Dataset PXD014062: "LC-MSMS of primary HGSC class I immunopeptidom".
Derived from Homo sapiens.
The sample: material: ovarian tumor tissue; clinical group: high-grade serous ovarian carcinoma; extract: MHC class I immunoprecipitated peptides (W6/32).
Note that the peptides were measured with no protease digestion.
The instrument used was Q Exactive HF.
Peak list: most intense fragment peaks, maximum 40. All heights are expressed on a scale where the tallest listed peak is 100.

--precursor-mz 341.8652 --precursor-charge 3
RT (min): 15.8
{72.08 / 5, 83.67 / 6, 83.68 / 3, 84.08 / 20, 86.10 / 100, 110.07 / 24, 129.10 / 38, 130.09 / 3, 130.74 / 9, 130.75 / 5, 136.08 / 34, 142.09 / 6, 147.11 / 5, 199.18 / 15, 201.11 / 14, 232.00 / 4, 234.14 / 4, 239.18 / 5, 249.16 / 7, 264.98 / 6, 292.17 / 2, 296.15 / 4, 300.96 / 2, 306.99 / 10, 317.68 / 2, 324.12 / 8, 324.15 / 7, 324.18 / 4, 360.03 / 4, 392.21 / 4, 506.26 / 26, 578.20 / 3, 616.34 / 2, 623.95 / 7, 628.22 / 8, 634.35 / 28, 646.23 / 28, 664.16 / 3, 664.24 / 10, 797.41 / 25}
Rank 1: IIYKNGTSK, 0.99
Modifications: none
Calculated mass: 1022.5760 Da
Share of listed intensity explained: 62%
Backbone bonds with an ion: 6 of 8
Observed mass: 1022.574 Da
Ion assignments:
{72.08 / 5 ?, 83.67 / 6 ?, 83.68 / 3 ?, 84.08 / 20 immonium K-NH3, 86.10 / 100 immonium L/I, 110.07 / 24 ?, 129.10 / 38 y1-H2O+, 130.09 / 3 y1-NH3+, 130.74 / 9 ?, 130.75 / 5 ?, 136.08 / 34 immonium Y, 142.09 / 6 ?, 147.11 / 5 y1+, 199.18 / 15 a2+, 201.11 / 14 ?, 232.00 / 4 ?, 234.14 / 4 y2+, 239.18 / 5 ?, 249.16 / 7 ?, 264.98 / 6 ?, 292.17 / 2 int(YK), 296.15 / 4 ?, 300.96 / 2 ?, 306.99 / 10 ?, 317.68 / 2 y6++, 324.12 / 8 ?, 324.15 / 7 ?, 324.18 / 4 ?, 360.03 / 4 ?, 392.21 / 4 y4+, 506.26 / 26 y5+, 578.20 / 3 ?, 616.34 / 2 y6-H2O+, 623.95 / 7 ?, 628.22 / 8 ?, 634.35 / 28 y6+, 646.23 / 28 ?, 664.16 / 3 ?, 664.24 / 10 ?, 797.41 / 25 y7+}